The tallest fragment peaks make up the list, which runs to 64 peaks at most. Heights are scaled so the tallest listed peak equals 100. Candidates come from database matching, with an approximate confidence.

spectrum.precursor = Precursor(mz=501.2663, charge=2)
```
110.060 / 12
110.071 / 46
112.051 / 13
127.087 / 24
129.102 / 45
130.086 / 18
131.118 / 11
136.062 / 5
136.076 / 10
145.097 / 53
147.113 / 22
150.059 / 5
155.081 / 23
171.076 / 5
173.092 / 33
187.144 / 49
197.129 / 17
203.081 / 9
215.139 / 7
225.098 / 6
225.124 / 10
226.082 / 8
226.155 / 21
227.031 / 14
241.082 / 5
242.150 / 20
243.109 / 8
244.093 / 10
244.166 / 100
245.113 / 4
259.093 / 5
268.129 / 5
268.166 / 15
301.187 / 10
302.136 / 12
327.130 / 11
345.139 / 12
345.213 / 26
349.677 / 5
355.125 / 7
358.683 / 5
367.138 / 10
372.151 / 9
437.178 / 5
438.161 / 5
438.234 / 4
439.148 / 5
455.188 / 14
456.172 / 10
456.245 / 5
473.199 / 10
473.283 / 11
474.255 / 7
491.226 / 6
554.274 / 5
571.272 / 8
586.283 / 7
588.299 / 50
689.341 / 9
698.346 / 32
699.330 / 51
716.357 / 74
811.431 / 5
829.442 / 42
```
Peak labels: 147.113: y1, 244.166: y2, 345.213: y3, 474.255: y4, 588.299: y5, 716.357: y6, 358.683: y6++, 829.442: y7, 173.092: b2, 129.102: y1-H2O, 130.086: y1-NH3, 226.155: y2-H2O, 456.245: y4-H2O, 571.272: y5-NH3, 698.346: y6-H2O, 699.330: y6-NH3, 349.677: y6-H2O++, 811.431: y7-H2O, 155.081: b2-H2O, 268.166: b3-H2O, 145.097: a2, 187.144: internal-TI-CO, 197.129: internal-TI-H2O, 215.139: internal-TI, 226.082: internal-NE-H2O, 242.150: internal-IQ, 243.109: internal-QN, 244.093: internal-NE, 327.130: internal-NET-H2O, 345.139: internal-NET, 372.151: internal-QNE, 473.199: internal-QNET
Ranking:
#1 ATIQNETPK, probability 99%
Calculated mass: 1000.5189 Da; Precursor error: -0.9 ppm; Bond coverage: 7 of 8; Observed mass: 1000.518 Da

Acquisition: Taxonomy: Homo sapiens. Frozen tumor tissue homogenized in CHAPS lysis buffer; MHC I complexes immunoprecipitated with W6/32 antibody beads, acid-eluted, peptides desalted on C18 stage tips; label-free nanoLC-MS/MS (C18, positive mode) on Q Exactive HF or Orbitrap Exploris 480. No enzymatic digestion preceded the measurement of these peptides.